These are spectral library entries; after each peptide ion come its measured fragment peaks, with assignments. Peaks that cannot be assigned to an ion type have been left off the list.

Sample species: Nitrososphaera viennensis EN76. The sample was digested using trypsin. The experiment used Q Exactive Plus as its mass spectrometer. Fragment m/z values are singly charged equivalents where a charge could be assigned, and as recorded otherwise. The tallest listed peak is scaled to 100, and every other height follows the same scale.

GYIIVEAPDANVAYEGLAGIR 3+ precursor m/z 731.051
175.119 / 16 y1
185.091 / 2 int PD-CO
185.164 / 6 int IV-CO
193.097 / 17 a2
201.123 / 2 int VE-CO
213.087 / 14 int PD
213.160 / 7 int IV
221.092 / 26 b2
229.119 / 5 int VE
235.108 / 2 int AY
284.124 / 13 int APD
300.156 / 5 int VEA
334.176 / 59 b3
342.204 / 3 int IVE
345.225 / 22 y3
398.167 / 18 int PDAN
416.261 / 17 y4
447.259 / 21 b4
497.238 / 6 int PDANV
546.332 / 4 b5
568.272 / 14 int PDANVA
586.367 / 57 y6
715.411 / 42 y7
878.473 / 77 y8
949.509 / 100 y9
1048.582 / 8 y10
1143.568 / 6 b11
1162.624 / 10 y11
1348.694 / 3 y13
1445.750 / 9 y14
Reliability: 99%

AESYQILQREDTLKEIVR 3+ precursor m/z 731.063
173.092 / 44 a2
175.119 / 10 y1
201.087 / 37 b2
223.108 / 14 int SY-CO
251.102 / 4 int SY
270.108 / 9 b3-H2O
274.187 / 7 y2
288.119 / 17 b3
292.129 / 5 int YQ
322.709 / 2 y5 2+
379.160 / 6 int SYQ
387.272 / 5 y3
429.775 / 3 y7 2+
433.171 / 5 b4-H2O
516.314 / 10 y4
561.227 / 1 b5-H2O
579.243 / 3 b5
644.408 / 12 y5
692.319 / 1 b6
741.918 / 1 y12-NH3 2+
757.494 / 3 y6
858.541 / 7 y7
973.568 / 1 y8
987.051 / 1 y16-H2O 2+
1102.606 / 1 y9
1258.714 / 7 y10
1333.634 / 2 b11
1386.776 / 9 y11
1499.853 / 40 y12
1612.939 / 44 y13
1723.975 / 12 y14-NH3
1740.995 / 48 y14
1904.060 / 25 y15
1974.071 / 8 y16-NH3
1991.092 / 100 y16
2120.134 / 5 y17
Reliability: 99%

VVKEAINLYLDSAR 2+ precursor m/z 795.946
136.075 / 5 immonium Y
171.150 / 31 a2
175.118 / 8 y1
185.129 / 32 int AI
199.145 / 6 b2
228.171 / 8 int VK
327.239 / 5 b3
333.190 / 36 y3
357.213 / 6 int VKE
438.271 / 11 b4-H2O
448.215 / 13 y4
456.283 / 27 b4
527.317 / 12 b5
561.298 / 8 y5
640.401 / 5 b6
724.368 / 41 y6
837.446 / 28 y7
867.540 / 6 b8
951.490 / 87 y8
1064.571 / 49 y9
1135.611 / 94 y10
1264.658 / 100 y11
1392.743 / 46 y12
Reliability: 99%

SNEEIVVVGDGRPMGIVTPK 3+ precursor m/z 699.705
147.113 / 10 y1
171.149 / 10 int VV-CO
174.088 / 5 a2
184.071 / 2 b2-H2O
185.056 / 19 b2-NH3
185.165 / 7 int IV-CO
199.145 / 9 int VV
202.082 / 62 b2
213.160 / 8 int IV
226.155 / 17 y2-H2O
241.082 / 4 int EE-H2O
243.134 / 4 int EI
244.093 / 8 int NE
244.165 / 100 y2
259.092 / 16 int EE
303.129 / 3 a3
312.229 / 3 int IVV
313.113 / 5 b3-H2O
314.098 / 21 b3-NH3
331.125 / 24 b3
342.203 / 5 int EIV
345.213 / 23 y3
354.165 / 3 int EEI-H2O
372.177 / 9 int EEI
373.137 / 7 int NEE
442.156 / 6 b4-H2O
443.142 / 24 b4-NH3
460.167 / 30 b4
555.238 / 2 b5-H2O
556.226 / 6 b5-NH3
573.252 / 8 b5
672.325 / 3 b6
842.482 / 7 y8
1055.603 / 20 y10
1227.652 / 38 y12
1326.719 / 45 y13
1425.789 / 62 y14
1524.856 / 77 y15
1637.944 / 40 y16
1766.980 / 26 y17
1878.025 / 4 y18-H2O
1896.021 / 23 y18
Reliability: 99%